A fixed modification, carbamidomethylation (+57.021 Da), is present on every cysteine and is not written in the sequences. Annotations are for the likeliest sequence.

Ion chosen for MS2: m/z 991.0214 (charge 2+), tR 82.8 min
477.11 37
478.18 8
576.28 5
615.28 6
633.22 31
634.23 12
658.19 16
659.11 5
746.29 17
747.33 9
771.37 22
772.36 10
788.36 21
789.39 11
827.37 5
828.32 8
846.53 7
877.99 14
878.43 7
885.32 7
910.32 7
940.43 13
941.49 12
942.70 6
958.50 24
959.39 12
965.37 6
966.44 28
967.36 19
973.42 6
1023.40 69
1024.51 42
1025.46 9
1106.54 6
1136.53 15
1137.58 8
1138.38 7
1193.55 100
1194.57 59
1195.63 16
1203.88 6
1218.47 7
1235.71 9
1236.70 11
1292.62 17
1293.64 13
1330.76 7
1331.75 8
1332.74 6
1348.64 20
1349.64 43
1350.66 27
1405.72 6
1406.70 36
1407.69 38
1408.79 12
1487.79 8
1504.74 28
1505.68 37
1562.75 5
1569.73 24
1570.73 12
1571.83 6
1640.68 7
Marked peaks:
477.11: y5
576.28: y6
633.22: y7
746.29: y8
966.44: y10
1023.40: y11
1136.53: y12
1193.55: y13
1292.62: y14
1349.64: y15
1406.70: y16
1569.73: y17
1640.68: y18
877.99: y19++
788.36: b8
958.50: b10
1235.71: b13
1348.64: b14
1405.72: b15
1504.74: b16
771.37: b8-NH3
827.37: b9-H2O
828.32: b9-NH3
940.43: b10-H2O
1218.47: b13-NH3
1330.76: b14-H2O
1487.79: b16-NH3
478.18: y5 iso1
634.23: y7 iso1
747.33: y8 iso1
772.36: b8-NH3 iso1
789.39: b8 iso1
959.39: b10 iso1
967.36: y10 iso1
1024.51: y11 iso1
1137.58: y12 iso1
1194.57: y13 iso1
1293.64: y14 iso1
1350.66: y15 iso1
1407.69: y16 iso1
1570.73: y17 iso1
Candidates:
- IINAYGGVGLGGYLGVGGESK | 99%
Precursor mass error: -1.7 ppm
Matched intensity: 81%
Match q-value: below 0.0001
Observed mass: 1980.028 Da
Order taken from the database: G12-Y13, G17-K21

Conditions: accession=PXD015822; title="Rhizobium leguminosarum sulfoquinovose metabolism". The biological material was derived from Rhizobium cf. leguminosarum. Conditions of this sample: material: whole cell lysate; treatment: sulfoquinovose. The digestion used trypsin. Mass spectrometer: LTQ Orbitrap Elite. Fragmentation method: CID. Fragments were measured at unit resolution, so match them within 0.5 m/z.